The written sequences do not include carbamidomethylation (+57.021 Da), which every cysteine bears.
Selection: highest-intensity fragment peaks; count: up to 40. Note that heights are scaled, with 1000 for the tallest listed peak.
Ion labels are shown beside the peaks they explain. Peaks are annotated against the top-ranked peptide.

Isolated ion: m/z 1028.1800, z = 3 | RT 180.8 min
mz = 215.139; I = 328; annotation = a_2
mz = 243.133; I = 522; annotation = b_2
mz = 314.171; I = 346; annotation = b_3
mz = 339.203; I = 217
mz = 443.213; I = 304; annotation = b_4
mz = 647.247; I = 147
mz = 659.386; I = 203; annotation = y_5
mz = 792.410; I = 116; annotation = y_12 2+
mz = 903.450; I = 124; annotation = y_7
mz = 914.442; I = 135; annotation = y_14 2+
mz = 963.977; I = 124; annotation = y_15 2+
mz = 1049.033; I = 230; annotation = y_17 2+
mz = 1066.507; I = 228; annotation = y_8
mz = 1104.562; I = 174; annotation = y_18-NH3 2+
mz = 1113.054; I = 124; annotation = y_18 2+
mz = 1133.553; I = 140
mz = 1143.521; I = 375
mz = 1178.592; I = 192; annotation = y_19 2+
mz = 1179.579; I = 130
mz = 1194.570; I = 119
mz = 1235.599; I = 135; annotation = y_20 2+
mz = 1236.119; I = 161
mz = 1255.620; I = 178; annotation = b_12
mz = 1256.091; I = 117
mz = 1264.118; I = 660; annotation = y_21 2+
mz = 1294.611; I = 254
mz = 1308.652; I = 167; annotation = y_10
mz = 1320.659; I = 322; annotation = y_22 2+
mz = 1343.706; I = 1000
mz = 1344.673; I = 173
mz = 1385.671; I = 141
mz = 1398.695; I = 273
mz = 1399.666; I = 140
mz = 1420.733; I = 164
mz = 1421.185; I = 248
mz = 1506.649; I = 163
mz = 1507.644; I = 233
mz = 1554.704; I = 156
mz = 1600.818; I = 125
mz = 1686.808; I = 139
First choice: LEAELGNMQGLVEDFKNKYEDEINKR (99%)
Error: +3.4 ppm; Cleavages seen: 15 of 25; From protein: Keratin, type II cytoskeletal 8 (KRT8, P05787); Protein positions: 161-186; Observed mass: 3081.518 Da; Residues the ladder does not order: L1-E2, G10-L11, E13-D14, F15-K16, N17-K18, E20-D21, E22-R26

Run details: The sample was sourced from Homo sapiens. Sample details: strain: OVISE; material: cultured cells; genotype: ARID1A mutant with tet-inducible wild-type ARID1A; treatment: doxycycline (ARID1A induction); dose: 1 µg/ml; time: 96 h; medium: RPMI 1640 with 10% fetal calf serum. Proteolysis: trypsin. Spectra were acquired by HCD fragmentation.